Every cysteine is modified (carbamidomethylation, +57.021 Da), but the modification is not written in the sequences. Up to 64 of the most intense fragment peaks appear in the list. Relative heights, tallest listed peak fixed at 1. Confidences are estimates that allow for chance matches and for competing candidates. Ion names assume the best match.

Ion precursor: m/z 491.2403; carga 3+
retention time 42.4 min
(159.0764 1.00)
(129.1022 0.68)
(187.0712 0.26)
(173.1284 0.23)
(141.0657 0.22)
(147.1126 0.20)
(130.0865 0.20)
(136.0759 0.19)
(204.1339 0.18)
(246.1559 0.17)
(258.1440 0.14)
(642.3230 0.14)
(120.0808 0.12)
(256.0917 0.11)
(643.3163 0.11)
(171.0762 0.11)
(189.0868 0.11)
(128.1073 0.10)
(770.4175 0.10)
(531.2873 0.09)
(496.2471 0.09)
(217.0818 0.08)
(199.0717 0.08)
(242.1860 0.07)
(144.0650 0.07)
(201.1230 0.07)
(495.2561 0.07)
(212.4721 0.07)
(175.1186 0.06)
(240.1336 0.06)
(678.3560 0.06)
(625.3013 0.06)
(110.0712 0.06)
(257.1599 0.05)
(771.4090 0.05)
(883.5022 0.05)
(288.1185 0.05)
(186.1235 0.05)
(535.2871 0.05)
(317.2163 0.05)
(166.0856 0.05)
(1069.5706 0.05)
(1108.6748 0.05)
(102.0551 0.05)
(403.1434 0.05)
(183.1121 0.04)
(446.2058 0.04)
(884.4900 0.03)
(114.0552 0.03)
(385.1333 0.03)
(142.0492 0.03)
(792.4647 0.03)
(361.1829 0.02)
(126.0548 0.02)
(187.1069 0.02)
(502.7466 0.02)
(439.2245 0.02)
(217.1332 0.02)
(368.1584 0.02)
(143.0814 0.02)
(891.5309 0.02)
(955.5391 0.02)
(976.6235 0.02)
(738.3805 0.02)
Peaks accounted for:
159.0764 → a2+
129.1022 → y1-H2O+
187.0712 → b2+
147.1126 → y1+
130.0865 → y1-NH3+
136.0759 → immonium Y
258.1440 → y2-NH3+
642.3230 → y5+
120.0808 → immonium F
189.0868 → int DT-CO
770.4175 → y6+
217.0818 → int DT
199.0717 → int DT-H2O
242.1860 → int LK
495.2561 → y4+
625.3013 → y5-NH3+
257.1599 → y2-H2O+
883.5022 → y7+
288.1185 → int ADT
535.2871 → y9++
1069.5706 → y9+
403.1434 → b4+
385.1333 → b4-H2O+
368.1584 → int FGY
Suggested sequence: DADTGT(fo)LKFGYQK
Probability: 85%
Lower-ranked matches: another sequence or form - 15%
Modified residues: formylation on T6; Molecular formula: C65H98N16O23; Calculated mass: 1470.6991 Da; Error: -0.0 ppm; Bonds covered: 7 of 12; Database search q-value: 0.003

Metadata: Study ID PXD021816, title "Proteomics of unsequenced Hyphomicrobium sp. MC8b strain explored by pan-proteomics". Organism: Hyphomicrobium sp. MC8b. Sample conditions: strain: MC8b; material: cells; medium: mineral minimal medium; time: exponential phase; genome: PRJEB40967. The proteins underwent trypsin digestion. MS used: Q Exactive HF.